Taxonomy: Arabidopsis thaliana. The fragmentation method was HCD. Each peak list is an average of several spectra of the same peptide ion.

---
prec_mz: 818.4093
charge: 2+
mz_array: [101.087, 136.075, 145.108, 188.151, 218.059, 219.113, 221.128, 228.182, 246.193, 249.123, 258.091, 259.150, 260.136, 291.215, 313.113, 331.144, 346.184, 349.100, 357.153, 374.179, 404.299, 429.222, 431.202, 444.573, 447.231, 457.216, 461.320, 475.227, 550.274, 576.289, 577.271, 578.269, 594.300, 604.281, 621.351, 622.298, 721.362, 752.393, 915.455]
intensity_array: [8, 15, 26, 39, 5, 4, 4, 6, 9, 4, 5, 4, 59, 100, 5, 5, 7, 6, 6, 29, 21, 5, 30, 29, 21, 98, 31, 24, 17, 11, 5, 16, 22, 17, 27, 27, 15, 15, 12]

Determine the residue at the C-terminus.
Lysine, i.e. K.

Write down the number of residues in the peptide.
Residue count: 11.

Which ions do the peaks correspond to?
ion	m/z
y1 +K[iTRAQ4plex]	291.22
y2 +L	404.30
y3 +G	461.32
y4 +C[Carbamidomethyl]	621.35
y5 +M	752.39
y6 +Y	915.46
b1 +[iTRAQ4plex]-D	260.14
b2 +N	374.18
b3 +T	475.23
b4 +F	622.30
b5 +V	721.36
b2-NH3	357.15
b3-H2O	457.22
b4-H2O	604.28
a2	346.18
a3	447.23
a4	594.30
int C[Carbamidomethyl]G	218.06
int TF-CO	221.13
int TF	249.12
int C[Carbamidomethyl]GL	331.14
int MC[Carbamidomethyl]G	349.10
imm. Y	136.08
intact tag	145.11

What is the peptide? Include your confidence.
[iTRAQ4plex]-DNTFVYMC[Carbamidomethyl]GLK[iTRAQ4plex], probability 99%

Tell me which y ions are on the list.
y1, y2, y3, y4, y5 and y6.